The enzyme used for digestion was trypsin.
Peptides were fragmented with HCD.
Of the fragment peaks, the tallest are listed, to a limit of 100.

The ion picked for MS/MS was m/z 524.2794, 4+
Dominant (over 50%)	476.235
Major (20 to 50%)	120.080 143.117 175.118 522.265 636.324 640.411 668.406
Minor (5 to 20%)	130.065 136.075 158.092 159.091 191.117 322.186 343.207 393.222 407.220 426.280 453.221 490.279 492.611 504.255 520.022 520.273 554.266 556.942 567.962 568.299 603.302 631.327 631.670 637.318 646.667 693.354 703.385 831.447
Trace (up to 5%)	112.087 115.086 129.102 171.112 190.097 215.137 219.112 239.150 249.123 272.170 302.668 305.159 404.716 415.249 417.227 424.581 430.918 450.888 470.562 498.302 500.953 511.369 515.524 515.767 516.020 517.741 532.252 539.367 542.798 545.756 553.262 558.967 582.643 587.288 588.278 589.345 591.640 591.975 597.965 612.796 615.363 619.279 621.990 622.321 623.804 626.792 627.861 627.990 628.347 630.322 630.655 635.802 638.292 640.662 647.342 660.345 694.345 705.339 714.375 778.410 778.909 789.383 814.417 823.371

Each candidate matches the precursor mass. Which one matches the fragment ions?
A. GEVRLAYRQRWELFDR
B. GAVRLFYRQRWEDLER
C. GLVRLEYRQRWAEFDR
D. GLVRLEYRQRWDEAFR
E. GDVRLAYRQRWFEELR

D

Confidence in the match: 99%
Interpreted peaks:
ion	m/z
y10³⁺	476.235
b6	668.406
y4	522.265
a2	143.117
immonium F	120.080
y1	175.118
a6	640.411
y3	393.222
y8²⁺	554.266
y4-H2O	504.255
parent-NH3⁴⁺ M+1	520.273
y2	322.186
b4	426.280
immonium W	159.091
parent-NH3⁴⁺	520.022
immonium Y	136.075
AF-CO internal	191.117
b13³⁺ M+1	568.299
y1-NH3	158.092
b13³⁺	567.962
y12³⁺	556.942
b12-NH3²⁺ M+1	778.909
b2	171.112
b12-NH3²⁺	778.410
y6	823.371
y2-NH3	305.159
b10³⁺	424.581
y10-NH3²⁺	705.339
b5	539.367
b14³⁺ M+1	591.975
y9-NH3²⁺	623.804
immonium R-NH3	112.087
AF internal	219.112
y5-H2O	619.279
b15³⁺	640.662
y8-NH3²⁺	545.756
a5	511.369
VRLE internal	498.302
b14³⁺	591.640